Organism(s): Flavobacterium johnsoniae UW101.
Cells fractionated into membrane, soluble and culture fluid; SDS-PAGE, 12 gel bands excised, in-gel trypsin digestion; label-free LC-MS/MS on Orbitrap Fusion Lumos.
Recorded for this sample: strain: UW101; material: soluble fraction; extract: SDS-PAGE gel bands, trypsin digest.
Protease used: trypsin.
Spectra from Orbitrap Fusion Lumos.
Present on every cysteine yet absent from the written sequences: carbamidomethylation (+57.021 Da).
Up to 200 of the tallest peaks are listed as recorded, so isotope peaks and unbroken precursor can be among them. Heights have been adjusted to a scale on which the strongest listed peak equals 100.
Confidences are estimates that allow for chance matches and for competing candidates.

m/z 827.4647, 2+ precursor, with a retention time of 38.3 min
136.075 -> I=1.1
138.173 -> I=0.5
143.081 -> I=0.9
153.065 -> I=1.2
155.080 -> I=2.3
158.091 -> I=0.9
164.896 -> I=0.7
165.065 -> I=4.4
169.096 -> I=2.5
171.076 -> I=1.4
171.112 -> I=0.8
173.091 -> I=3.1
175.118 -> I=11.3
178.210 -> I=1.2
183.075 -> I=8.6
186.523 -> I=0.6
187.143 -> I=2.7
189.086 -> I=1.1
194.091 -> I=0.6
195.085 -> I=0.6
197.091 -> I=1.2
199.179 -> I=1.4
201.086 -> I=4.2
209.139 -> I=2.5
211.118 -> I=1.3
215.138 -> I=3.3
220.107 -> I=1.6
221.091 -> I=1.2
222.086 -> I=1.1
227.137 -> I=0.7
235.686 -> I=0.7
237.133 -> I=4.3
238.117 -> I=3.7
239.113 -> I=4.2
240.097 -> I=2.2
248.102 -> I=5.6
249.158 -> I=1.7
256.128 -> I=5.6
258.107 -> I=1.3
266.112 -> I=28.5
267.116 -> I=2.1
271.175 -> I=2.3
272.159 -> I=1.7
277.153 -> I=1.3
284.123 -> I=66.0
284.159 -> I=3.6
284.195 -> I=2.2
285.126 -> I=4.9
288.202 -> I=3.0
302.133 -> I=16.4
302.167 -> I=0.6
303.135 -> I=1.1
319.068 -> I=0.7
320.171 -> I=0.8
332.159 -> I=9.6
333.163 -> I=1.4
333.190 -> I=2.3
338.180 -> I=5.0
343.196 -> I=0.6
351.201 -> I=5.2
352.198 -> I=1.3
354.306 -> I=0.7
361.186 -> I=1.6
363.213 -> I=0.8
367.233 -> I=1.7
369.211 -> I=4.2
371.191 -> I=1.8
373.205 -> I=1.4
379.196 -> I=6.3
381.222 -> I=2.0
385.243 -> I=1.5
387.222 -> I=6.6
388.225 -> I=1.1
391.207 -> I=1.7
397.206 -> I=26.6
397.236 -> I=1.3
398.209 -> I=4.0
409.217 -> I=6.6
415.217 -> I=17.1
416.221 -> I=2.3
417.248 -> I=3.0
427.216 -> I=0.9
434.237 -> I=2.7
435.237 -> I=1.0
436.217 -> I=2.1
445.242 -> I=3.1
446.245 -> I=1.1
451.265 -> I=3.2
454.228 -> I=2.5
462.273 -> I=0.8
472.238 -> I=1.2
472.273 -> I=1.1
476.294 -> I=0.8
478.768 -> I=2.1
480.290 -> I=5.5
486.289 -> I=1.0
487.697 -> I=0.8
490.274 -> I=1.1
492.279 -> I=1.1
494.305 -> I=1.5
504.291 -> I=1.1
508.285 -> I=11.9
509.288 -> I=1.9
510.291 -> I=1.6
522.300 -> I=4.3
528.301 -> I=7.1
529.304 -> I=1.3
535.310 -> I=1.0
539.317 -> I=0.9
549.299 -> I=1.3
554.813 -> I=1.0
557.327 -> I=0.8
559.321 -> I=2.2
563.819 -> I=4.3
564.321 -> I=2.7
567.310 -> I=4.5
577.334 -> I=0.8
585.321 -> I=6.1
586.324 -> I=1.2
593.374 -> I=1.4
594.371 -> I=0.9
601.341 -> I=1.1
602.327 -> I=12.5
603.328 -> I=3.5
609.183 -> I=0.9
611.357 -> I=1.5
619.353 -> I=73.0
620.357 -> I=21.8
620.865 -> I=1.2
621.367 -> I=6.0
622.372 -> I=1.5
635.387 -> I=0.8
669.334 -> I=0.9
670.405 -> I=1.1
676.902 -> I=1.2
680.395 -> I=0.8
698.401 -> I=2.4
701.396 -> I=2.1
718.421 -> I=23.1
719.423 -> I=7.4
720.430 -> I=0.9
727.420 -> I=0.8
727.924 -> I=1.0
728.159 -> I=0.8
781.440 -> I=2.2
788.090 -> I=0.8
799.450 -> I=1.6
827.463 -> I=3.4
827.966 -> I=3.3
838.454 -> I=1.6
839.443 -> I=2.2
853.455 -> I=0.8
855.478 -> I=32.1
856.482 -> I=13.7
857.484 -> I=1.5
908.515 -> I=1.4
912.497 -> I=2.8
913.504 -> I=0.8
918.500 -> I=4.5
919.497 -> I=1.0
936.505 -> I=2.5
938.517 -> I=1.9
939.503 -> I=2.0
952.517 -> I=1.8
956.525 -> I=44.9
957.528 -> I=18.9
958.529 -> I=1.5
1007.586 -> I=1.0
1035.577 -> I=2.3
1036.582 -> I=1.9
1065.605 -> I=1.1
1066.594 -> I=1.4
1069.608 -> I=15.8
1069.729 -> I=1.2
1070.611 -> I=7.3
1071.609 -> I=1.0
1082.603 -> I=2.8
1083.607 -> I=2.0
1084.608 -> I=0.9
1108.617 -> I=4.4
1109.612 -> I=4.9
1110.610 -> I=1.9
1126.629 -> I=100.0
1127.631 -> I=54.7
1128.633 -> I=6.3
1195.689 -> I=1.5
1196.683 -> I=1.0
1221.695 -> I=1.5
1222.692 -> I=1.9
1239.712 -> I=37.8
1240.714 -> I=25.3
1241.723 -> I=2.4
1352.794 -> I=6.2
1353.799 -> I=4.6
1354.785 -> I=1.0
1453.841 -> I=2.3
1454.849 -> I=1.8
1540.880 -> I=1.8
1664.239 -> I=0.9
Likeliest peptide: [+42.0106]-ASTLIGLTHVPAYIR
Confidence: very likely, 90%
Lower-ranked matches: n/a
Modifications: acetylation on the N-terminus
Chemical formula: C76H124N20O21
Monoisotopic mass: 1652.9250 Da
Precursor mass error: -6.1 ppm
Bonds covered: 14 of 14
Source protein: ParB-like partition protein (Fjoh_0203, A5FNH8)
Taxon: Flavobacterium johnsoniae
Neutral mass: 1652.915 Da
Order not shown by the fragments: none
Explained peaks: 175.118 y1, 288.202 y2, 451.265 y3, 522.300 y4, 619.353 y5, 718.421 y6, 855.478 y7, 956.525 y8, 478.768 y8++, 1069.608 y9, 535.310 y9++, 1126.629 y10, 563.819 y10++, 1239.712 y11, 1352.794 y12, 676.902 y12++, 1453.841 y13, 727.420 y13++, 1540.880 y14, 201.086 b2, 302.133 b3, 415.217 b4, 528.301 b5, 585.321 b6, 698.401 b7, 799.450 b8, 936.505 b9, 1035.577 b10, 158.091 y1-NH3, 271.175 y2-NH3, 434.237 y3-NH3, 504.291 y4-H2O, 602.327 y5-NH3, 701.396 y6-NH3, 838.454 y7-NH3, 938.517 y8-H2O, 939.503 y8-NH3, 1108.617 y10-H2O, 1109.612 y10-NH3, 554.813 y10-H2O++, 1221.695 y11-H2O, 1222.692 y11-NH3, 611.357 y11-H2O++, 183.075 b2-H2O, 284.123 b3-H2O, 397.206 b4-H2O, 567.310 b6-H2O, 680.395 b7-H2O, 781.440 b8-H2O, 918.500 b9-H2O, 173.091 a2, 387.222 a4, 557.327 a6, 670.405 a7, 908.515 a9, 1007.586 a10, 827.463 precursor++, 169.096 int(PA), 171.076 int(ST-H2O), 171.112 int(IG), 187.143 int(TL-CO), 189.086 int(ST), 209.139 int(HV-CO), 211.118 int(TH-CO), 215.138 int(TL), 237.133 int(HV), 239.113 int(TH), 249.158 int(YI-CO), 272.159 int(GLT), 277.153 int(YI), 284.159 int(STL-H2O), 284.195 int(LIG), 302.167 int(STL), 320.171 int(THV-H2O), 332.159 int(PAY), 338.180 int(THV), 352.198 int(LTH), 385.243 int(TLIG), 409.217 int(GLTH), 445.242 int(PAYI), 136.075 imm(Y), 285.126 b3-H2O M+1, 303.135 b3 M+1, 333.163 int(PAY) M+1, 388.225 a4 M+1, 398.209 b4-H2O M+1, 416.221 b4 M+1, 435.237 y3-NH3 M+1, 446.245 int(PAYI) M+1, 529.304 b5 M+1, 564.321 y10++ M+1, 586.324 b6 M+1, 603.328 y5-NH3 M+1, 620.357 y5 M+1, 719.423 y6 M+1, 720.430 y6 M+2, 727.924 y13++ M+1, 827.966 precursor++ M+1, 856.482 y7 M+1, 857.484 y7 M+2, 919.497 b9-H2O M+1, 957.528 y8 M+1, 958.529 y8 M+2, 1036.582 b10 M+1, 1070.611 y9 M+1, 1071.609 y9 M+2, 1110.610 y10-NH3 M+1, 1127.631 y10 M+1, 1128.633 y10 M+2, 1240.714 y11 M+1, 1241.723 y11 M+2, 1353.799 y12 M+1, 1454.849 y13 M+1